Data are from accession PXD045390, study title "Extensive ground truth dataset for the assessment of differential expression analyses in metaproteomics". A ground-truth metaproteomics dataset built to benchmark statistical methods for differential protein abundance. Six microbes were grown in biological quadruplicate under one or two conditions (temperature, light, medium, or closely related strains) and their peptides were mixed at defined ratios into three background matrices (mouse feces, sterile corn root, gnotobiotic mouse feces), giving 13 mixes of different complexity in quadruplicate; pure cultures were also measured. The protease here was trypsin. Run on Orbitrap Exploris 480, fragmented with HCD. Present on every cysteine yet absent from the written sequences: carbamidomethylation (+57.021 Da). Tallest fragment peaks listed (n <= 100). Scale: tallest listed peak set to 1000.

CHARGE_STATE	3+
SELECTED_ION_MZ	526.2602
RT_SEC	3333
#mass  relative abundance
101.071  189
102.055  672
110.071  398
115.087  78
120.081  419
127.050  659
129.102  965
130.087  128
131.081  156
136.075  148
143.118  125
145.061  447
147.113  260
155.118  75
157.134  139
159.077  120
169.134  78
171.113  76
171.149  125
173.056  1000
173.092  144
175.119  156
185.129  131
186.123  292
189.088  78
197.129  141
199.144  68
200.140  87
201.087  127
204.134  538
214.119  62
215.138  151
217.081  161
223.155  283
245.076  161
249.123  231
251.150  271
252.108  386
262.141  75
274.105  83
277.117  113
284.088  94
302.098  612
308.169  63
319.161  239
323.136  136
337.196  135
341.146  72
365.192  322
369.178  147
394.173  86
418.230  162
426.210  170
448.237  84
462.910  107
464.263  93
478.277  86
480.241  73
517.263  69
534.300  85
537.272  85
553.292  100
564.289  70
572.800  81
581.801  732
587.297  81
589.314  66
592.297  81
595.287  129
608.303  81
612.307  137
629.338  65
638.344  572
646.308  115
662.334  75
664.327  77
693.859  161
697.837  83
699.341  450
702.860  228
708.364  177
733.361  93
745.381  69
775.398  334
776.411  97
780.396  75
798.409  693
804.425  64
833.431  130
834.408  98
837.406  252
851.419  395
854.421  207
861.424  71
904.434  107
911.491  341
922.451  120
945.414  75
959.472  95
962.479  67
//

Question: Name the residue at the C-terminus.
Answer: Lysine, i.e. K.

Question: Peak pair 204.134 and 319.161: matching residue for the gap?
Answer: Difference 115.027, in line with aspartate (D) (residue mass 115.027).

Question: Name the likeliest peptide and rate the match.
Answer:
1. GDELGGHIVSGHVDGK	0.99

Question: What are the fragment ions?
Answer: E immonium (102.055), H immonium (110.071), y1-H2O (129.102), y1-NH3 (130.087), a2 (145.061), y1 (147.113), b2 (173.056), y2-H2O (186.123), y2 (204.134), internal-GGH (252.108), a3 (274.105), b3-H2O (284.088), b3 (302.098), internal-GHI (308.169), y3 (319.161), internal-LGGH (365.192), y4 (418.230), y5-H2O (537.272), y11++ (553.292), y12-H2O++ (572.800), y12++ (581.801), y6-NH3 (595.287), y6 (612.307), y13-H2O++ (629.338), y13++ (638.344), y14-H2O++ (693.859), y7 (699.341), y14++ (702.860), y8-H2O (780.396), y8 (798.409), y9 (911.491)